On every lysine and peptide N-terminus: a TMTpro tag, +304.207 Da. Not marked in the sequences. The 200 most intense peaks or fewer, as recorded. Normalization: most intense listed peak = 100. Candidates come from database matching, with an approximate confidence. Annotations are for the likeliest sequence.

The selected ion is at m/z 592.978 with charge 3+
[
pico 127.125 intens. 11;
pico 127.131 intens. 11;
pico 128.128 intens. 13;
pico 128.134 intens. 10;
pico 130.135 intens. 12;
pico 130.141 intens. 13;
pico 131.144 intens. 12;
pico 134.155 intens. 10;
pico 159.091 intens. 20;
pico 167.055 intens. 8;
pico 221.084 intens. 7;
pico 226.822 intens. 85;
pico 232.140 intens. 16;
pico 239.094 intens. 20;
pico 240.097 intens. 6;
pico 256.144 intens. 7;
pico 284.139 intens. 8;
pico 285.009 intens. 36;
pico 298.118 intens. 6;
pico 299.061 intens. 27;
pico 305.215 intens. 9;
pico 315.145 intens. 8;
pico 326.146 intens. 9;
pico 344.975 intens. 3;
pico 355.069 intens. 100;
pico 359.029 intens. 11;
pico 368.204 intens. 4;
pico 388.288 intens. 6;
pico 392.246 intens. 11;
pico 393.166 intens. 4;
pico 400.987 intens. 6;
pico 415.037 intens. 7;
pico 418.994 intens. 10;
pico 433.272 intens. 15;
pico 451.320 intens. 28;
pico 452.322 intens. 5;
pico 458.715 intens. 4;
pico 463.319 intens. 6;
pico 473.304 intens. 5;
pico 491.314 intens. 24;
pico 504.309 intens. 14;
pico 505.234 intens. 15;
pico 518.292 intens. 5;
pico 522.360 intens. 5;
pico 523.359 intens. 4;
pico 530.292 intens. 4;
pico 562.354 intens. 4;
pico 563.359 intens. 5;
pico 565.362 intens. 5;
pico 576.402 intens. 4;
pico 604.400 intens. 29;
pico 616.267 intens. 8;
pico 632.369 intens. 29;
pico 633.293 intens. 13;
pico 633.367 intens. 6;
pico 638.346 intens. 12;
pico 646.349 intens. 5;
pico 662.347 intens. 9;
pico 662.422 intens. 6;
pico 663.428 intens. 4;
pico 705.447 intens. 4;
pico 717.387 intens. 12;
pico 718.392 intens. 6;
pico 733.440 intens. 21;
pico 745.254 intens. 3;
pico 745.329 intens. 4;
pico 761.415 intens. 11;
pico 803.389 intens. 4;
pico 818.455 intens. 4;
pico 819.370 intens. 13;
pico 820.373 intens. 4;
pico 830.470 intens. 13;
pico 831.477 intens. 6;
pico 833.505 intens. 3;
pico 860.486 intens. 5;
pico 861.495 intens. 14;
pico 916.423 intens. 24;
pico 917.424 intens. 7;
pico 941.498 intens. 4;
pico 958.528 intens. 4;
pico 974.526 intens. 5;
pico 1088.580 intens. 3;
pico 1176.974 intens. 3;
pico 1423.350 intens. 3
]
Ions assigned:
* 127.125 = reporter
* 127.131 = reporter
* 128.128 = reporter
* 128.134 = reporter
* 130.135 = reporter
* 130.141 = reporter
* 131.144 = reporter
* 134.155 = reporter
* 159.091 = immonium W
* 232.140 = y2
* 305.215 = cleaved tag
* 392.246 = b1
* 458.715 = y8++
* 463.319 = a2
* 473.304 = b2-H2O
* 491.314 = b2
* 505.234 = y5
* 576.402 = a3
* 604.400 = b3
* 616.267 = y6-NH3
* 633.293 = y6
* 705.447 = a4
* 733.440 = b4
* 819.370 = y7
* 820.373 = y7 isotope
* 833.505 = a5
* 861.495 = b5
* 916.423 = y8
* 917.424 = y8 isotope
Top candidate: SVLEQPWQSADGR
Conf.: 99%
Other possibilities: none found
Mods: only the fixed ones
Formula: C71[13C]7H122N20[15N]2O25
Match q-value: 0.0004
Organism: Bdellovibrio bacteriovorus
Observed mass: 1775.912 Da
Order not shown by the fragments: S9-D11, G12-R13

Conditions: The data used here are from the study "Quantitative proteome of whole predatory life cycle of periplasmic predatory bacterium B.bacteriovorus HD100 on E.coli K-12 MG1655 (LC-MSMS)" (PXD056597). Biological source: Bdellovibrio bacteriovorus HD100. Sample details: strain: HD100 and K-12 MG1655; material: cell pellet; genotype: wild type; medium: Ca/HEPES buffer. enzyme=trypsin. The instrument in this experiment was Orbitrap Fusion Lumos.